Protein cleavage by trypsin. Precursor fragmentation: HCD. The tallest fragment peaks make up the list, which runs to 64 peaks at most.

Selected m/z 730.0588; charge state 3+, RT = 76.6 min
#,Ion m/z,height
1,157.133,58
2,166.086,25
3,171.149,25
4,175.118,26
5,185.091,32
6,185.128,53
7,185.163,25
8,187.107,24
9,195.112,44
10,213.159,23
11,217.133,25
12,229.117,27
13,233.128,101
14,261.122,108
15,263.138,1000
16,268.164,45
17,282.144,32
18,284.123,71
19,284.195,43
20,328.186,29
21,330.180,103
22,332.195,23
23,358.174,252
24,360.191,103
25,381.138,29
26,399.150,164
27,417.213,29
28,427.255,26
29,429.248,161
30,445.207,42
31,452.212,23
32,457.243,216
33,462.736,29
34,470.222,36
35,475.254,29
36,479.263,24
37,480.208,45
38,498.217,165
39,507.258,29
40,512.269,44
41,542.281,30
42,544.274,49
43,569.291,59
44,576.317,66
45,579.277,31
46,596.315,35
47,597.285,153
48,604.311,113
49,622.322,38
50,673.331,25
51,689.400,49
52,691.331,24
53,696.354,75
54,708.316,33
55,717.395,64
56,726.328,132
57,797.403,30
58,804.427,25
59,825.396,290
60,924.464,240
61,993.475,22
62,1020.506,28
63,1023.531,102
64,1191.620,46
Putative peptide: VPGEDVVEVVVSPPYVFLPF, 0.90
Modified residues: none
Calculated mass: 2187.1504 Da
Precursor mass error: +1.9 ppm
Explained intensity: 73%
Bonds covered: 8 of 19
Peptide ends: one end was not made by the enzyme
Labelled peaks: y1 (166.086) | y2 (263.138) | b5 (498.217) | b6 (597.285) | b7 (696.354) | b8 (825.396) | b9 (924.464) | b10 (1023.531) | b5-H2O (480.208) | b6-H2O (579.277) | b12-H2O (1191.620) | a5 (470.222) | a6 (569.291) | a8 (797.403) | internal SP (185.091) | internal VS (187.107) | internal PP (195.112) | internal VE (229.117) | internal PY-CO (233.128) | internal PY (261.122) | internal SPP (282.144) | internal PGE (284.123) | internal VVE (328.186) | internal PPY (358.174) | internal PYV (360.191) | internal PGED (399.150) | internal VVEV (427.255) | internal SPPY (445.207) | internal PPYV (457.243) | internal PYVF (507.258) | internal PPYVF (604.311) | internal PPYVFL (717.395)